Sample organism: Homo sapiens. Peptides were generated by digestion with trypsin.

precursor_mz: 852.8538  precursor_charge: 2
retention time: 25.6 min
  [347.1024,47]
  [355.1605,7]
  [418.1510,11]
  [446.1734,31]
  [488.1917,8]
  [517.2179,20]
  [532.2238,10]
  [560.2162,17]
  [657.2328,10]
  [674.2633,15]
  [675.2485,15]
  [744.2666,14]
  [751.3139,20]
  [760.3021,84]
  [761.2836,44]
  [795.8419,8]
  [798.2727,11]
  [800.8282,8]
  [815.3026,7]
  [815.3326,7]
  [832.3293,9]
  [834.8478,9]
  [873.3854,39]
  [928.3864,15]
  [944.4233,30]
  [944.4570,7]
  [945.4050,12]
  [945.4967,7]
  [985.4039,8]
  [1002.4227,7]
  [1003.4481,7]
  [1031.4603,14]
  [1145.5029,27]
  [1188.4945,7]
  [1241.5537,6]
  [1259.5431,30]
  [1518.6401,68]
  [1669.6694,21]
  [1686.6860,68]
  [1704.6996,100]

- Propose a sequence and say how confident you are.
  DAC(+57.02)VNNSALGGEVY(+79.97)R (0.99)

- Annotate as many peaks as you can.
  347.1024,b3
418.1510,y2
446.1734,b4
488.1917,internal-C(+57.02)VNN
517.2179,y3
560.2162,b5
657.2328,b6-NH3
674.2633,b6
744.2666,b7-NH3
751.3139,y13-NH3++
760.3021,y6
761.2836,b7
815.3026,b8-NH3
832.3293,b8
873.3854,y7
928.3864,b9-NH3
944.4233,y8
945.4050,b9
985.4039,b10-NH3
1002.4227,b10
1031.4603,y9
1145.5029,y10
1188.4945,b12
1241.5537,y11-H2O
1259.5431,y11
1518.6401,y13
1704.6996,prec

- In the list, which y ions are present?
  y2, y3, y6, y7, y8, y9, y10, y11 and y13.

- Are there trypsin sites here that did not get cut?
  No missed sites.

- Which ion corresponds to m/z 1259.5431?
  The ion at m/z 1259.5431 is y11, corresponding to the last 11 residues (NNSALGGEVYR), charge 1+.